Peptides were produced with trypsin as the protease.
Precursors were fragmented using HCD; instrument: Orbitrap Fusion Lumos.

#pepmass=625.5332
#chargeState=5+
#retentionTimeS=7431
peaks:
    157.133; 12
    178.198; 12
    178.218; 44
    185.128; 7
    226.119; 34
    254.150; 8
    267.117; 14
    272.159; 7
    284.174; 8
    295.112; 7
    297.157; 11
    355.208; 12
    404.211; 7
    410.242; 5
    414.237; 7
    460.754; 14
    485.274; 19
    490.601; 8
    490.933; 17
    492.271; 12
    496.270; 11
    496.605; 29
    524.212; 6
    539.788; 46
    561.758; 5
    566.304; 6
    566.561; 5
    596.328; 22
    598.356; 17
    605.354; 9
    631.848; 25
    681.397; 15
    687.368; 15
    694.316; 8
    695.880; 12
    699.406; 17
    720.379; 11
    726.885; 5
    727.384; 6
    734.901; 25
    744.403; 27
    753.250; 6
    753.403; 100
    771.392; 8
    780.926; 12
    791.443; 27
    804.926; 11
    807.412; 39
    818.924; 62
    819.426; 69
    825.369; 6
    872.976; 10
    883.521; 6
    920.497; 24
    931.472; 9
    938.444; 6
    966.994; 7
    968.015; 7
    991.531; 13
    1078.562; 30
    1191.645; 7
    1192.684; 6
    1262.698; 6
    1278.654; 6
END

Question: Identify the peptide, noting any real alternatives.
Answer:
1) KVADALTLAVGHVDDMPQALSALSDLHAHK (confidence 99%)

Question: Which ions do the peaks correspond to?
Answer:
mz,ion
157.13,AL-CO internal
185.13,AL internal
226.12,PQ internal
254.15,ALS-H2O internal
272.16,ALS internal
284.17,y2
297.16,PQA internal
355.21,y3
404.21,y7++
410.24,PQAL internal
414.24,b4
460.75,y8++
485.27,b5
492.27,y4
496.27,y9++
496.61,y14+++
539.79,y10++
596.33,y11++
598.36,b6
605.35,y5
631.85,y12++
681.40,b7-H2O
687.37,b14-NH3++
695.88,b14++
699.41,b7
720.38,y6
744.40,y14++
753.40,b15++
771.39,y22+++
807.41,y7
818.92,b16++
819.43,b16++ 13C
883.52,b9
920.50,y8
931.47,b18++
966.99,b19++
991.53,y9
1078.56,y10
1191.65,y11
1262.70,y12

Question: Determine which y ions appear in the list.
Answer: y2, y3, y4, y5, y6, y7, y8, y9, y10, y11, y12, y14 and y22.

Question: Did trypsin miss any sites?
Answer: Yes, 1: after K1.